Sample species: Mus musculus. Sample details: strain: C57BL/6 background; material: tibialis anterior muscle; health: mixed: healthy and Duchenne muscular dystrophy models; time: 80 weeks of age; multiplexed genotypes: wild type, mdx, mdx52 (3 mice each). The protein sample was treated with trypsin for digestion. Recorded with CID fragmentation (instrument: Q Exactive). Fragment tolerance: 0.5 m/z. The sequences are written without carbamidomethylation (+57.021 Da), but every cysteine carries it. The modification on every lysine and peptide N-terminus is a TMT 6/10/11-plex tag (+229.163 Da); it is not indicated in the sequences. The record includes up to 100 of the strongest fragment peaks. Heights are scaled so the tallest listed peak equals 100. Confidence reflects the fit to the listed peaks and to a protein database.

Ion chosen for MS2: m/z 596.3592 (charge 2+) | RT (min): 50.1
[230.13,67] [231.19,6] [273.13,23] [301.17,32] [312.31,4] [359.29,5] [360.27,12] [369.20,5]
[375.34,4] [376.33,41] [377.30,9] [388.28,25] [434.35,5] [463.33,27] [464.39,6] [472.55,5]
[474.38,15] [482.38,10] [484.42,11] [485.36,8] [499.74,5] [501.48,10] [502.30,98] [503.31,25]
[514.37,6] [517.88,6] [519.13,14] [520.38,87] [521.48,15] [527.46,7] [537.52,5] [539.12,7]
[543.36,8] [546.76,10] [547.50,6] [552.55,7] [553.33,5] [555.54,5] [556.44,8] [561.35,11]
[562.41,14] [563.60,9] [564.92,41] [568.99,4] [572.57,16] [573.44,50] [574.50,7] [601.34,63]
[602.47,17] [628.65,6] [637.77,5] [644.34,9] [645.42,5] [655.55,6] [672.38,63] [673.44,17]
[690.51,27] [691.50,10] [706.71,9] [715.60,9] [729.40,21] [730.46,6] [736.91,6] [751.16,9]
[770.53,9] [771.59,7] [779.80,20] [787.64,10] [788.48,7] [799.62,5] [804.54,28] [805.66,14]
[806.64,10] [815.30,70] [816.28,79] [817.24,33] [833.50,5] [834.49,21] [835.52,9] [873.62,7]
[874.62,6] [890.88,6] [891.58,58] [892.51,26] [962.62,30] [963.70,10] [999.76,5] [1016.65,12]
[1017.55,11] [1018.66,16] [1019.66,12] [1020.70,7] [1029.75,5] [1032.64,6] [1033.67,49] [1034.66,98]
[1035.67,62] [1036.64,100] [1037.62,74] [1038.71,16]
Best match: ASNVAGSK, probability 0.99
PTMs: only the fixed ones; Explained intensity: 35%; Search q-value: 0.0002; Protein match: Titin (Ttn, A2ASS6); Protein positions: 25489-25496; Species: Mus musculus
Fragment ions: {"376.33": "y1", "463.33": "y2", "520.38": "y3", "690.51": "y5", "804.54": "y6", "891.58": "y7", "301.17": "b1", "388.28": "b2", "502.30": "b3", "601.34": "b4", "672.38": "b5", "729.40": "b6", "359.29": "y1-NH3", "873.62": "y7-H2O", "360.27": "a2", "474.38": "a3", "377.30": "y1 isotope", "464.39": "y2 isotope", "521.48": "y3 isotope", "602.47": "b4 isotope", "691.50": "y5 isotope", "730.46": "b6 isotope", "805.66": "y6 isotope", "892.51": "y7 isotope"}